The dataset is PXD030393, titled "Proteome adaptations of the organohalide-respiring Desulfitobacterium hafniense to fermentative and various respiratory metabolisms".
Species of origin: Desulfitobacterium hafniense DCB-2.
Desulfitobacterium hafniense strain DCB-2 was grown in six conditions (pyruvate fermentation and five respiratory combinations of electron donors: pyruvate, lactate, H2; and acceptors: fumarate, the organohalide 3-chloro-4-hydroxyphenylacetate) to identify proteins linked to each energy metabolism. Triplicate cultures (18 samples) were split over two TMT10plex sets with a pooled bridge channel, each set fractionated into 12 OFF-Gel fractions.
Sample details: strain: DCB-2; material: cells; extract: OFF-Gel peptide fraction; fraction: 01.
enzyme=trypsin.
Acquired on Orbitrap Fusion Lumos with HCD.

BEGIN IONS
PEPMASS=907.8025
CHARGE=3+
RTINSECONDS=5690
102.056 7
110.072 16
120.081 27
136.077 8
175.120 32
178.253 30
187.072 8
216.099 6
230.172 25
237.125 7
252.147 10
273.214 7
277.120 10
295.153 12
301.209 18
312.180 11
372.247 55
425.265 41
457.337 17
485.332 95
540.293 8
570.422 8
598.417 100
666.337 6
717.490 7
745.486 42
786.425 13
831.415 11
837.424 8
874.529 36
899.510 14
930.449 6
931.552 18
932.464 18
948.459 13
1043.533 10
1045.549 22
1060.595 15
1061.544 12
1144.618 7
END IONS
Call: no reliable match
Precursor neutral mass: 2720.386 Da